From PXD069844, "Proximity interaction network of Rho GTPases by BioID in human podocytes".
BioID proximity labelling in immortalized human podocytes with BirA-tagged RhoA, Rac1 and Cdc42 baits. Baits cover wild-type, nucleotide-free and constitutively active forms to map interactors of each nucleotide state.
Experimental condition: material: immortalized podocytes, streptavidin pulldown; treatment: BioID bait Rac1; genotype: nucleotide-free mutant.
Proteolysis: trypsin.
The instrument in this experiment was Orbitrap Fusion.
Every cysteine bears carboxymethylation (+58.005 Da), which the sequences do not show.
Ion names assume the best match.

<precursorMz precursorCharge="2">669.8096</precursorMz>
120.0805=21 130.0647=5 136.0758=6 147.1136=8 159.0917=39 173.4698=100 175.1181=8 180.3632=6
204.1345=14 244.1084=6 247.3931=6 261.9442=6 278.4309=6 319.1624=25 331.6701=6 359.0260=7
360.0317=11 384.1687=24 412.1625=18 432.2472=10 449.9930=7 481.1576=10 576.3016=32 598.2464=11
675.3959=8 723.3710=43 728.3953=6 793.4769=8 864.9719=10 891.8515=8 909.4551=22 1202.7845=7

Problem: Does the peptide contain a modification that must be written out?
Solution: Yes, as follows: deamidation on N10.

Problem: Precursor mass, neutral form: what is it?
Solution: 1337.605 Da, the result of (m/z minus 1.00728) times 2.

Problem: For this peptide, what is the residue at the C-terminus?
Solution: That is lysine (K).

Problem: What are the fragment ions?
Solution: 147.1136 [y1 +K], 204.1345 [y2 +G], 319.1624 [y3 +N(+0.98)], 432.2472 [y4 +L], 576.3016 [y6 +GS], 723.3710 [y7 +F], 909.4551 [y8 +W], 412.1625 [b4-H2O], 598.2464 [b5-H2O], 244.1084 [int(GW)], 120.0805 [imm F], 159.0917 [imm W]

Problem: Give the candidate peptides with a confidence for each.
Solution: EGGWWFGSLN(+0.98)GK
Probability correct: 0.99

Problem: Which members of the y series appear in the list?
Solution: y1, y2, y3, y4, y6, y7 and y8.